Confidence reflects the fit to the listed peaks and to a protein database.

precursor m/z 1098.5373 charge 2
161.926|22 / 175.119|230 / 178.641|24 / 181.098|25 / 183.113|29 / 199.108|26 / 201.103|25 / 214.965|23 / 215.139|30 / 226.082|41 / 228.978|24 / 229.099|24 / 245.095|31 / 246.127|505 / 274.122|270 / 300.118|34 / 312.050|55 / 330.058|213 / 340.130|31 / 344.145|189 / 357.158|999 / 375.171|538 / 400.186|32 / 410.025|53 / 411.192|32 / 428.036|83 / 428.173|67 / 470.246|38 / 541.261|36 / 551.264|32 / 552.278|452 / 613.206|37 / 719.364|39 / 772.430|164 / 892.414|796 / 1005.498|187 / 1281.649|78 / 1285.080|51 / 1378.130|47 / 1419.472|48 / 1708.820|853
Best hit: C[+57.0215]ITIPSDQLYLPGADYVDR 0.90
PTMs: carbamidomethylation on C1; Molecular formula: C97H150N24O32S; Calculated monoisotopic mass: 2195.0569 Da; Matched intensity: 78%; Observed mass: 2195.060 Da; Residues the ladder does not order: C1-I2, P5-Q8, L9-Y10, P12-D15, Y16-D18
Explained peaks: 175.119 (y1+); 215.139 (int. IT); 246.127 (a2+); 274.122 (b2+); 300.118 (int. PSD); 357.158 (b3-H2O+); 375.171 (b3+); 470.246 (b4-H2O+); 541.261 (int. PSDQL); 552.278 (y4+); 892.414 (y8+); 1005.498 (y9+); 1281.649 (y11+); 1708.820 (y15+)

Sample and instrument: Runs appear to be phosphoproteomic analyses (HAMMOC phosphopeptide enrichment) of Klebsiella pneumoniae and a magA-related sample. The enzyme used for digestion was trypsin.